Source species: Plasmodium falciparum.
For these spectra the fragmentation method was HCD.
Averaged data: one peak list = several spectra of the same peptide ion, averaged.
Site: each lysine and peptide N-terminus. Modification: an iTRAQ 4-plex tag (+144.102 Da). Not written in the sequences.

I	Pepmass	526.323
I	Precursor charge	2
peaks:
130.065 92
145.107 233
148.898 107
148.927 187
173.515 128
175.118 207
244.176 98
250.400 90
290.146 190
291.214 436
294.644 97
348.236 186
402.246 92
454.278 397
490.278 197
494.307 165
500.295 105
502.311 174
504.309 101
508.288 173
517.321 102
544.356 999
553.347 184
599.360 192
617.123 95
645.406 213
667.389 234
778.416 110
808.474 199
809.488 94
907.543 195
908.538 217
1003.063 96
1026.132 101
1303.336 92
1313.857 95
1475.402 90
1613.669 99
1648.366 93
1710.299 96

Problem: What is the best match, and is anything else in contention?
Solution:
  VYTPVGK: 99%

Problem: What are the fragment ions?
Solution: {"291.214": "y1", "348.236": "y2", "544.356": "y4", "645.406": "y5", "808.474": "y6", "244.176": "b1", "508.288": "b3", "490.278": "b3-H2O", "517.321": "parent-H2O++", "145.107": "whole tag", "809.488": "y6 M+1"}

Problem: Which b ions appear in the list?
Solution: b1 and b3.

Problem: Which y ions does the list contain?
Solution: y1, y2, y4, y5 and y6.

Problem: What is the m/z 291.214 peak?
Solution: m/z: 291.214 | Ion: y1 | Description: the last residue (K), charge 1+